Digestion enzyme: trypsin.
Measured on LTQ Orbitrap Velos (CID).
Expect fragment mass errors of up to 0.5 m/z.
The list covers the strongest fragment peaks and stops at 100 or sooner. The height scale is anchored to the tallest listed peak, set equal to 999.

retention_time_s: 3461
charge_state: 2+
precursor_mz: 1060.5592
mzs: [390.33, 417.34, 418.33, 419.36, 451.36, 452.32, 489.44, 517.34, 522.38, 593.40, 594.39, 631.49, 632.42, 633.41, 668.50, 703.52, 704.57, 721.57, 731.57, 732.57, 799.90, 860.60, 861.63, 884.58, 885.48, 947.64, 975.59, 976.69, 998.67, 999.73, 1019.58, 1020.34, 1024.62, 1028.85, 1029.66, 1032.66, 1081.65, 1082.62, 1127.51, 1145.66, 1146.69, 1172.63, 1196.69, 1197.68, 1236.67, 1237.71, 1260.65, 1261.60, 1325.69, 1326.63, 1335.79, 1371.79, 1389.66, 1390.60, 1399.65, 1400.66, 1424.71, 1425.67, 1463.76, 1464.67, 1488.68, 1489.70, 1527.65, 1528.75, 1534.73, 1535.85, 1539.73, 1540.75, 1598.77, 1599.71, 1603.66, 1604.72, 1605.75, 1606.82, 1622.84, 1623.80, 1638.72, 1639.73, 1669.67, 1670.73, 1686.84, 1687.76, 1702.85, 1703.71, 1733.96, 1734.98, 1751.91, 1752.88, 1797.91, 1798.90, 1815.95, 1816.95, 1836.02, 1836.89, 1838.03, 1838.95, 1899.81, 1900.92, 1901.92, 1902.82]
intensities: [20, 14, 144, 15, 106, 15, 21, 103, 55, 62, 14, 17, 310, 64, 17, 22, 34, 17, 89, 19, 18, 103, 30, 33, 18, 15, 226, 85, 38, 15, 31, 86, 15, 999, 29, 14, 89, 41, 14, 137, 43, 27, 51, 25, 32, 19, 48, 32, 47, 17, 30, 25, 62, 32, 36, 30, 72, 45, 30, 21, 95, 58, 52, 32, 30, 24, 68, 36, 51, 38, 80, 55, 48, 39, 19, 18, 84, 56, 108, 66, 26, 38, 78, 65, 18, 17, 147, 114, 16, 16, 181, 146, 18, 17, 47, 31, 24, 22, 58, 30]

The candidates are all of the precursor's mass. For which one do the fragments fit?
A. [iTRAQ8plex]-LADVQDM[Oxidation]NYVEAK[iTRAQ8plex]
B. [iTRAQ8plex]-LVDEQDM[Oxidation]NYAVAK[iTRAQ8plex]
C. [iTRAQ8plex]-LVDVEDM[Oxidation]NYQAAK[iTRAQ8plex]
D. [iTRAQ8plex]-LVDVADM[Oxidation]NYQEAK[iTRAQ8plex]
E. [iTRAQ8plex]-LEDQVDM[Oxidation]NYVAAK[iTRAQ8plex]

C, sequence [iTRAQ8plex]-LVDVEDM[Oxidation]NYQAAK[iTRAQ8plex].

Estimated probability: 0.99
Matched peaks: 390.33 (a1) | 418.33 (b1) | 419.36 (b1 iso1) | 451.36 (y1) | 452.32 (y1 iso1) | 489.44 (a2) | 517.34 (b2) | 522.38 (y2) | 593.40 (y3) | 594.39 (y3 iso1) | 632.42 (b3) | 633.41 (b3 iso1) | 721.57 (y4) | 731.57 (b4) | 732.57 (b4 iso1) | 860.60 (b5) | 861.63 (b5 iso1) | 884.58 (y5) | 885.48 (y5 iso1) | 975.59 (b6) | 976.69 (b6 iso1) | 998.67 (y6) | 999.73 (y6 iso1) | 1145.66 (y7) | 1146.69 (y7 iso1) | 1236.67 (b8) | 1237.71 (b8 iso1) | 1260.65 (y8) | 1261.60 (y8 iso1) | 1389.66 (y9) | 1390.60 (y9 iso1) | 1399.65 (b9) | 1400.66 (b9 iso1) | 1488.68 (y10) | 1489.70 (y10 iso1) | 1527.65 (b10) | 1528.75 (b10 iso1) | 1598.77 (b11) | 1599.71 (b11 iso1) | 1603.66 (y11) | 1604.72 (y11 iso1) | 1669.67 (b12) | 1670.73 (b12 iso1) | 1702.85 (y12) | 1703.71 (y12 iso1)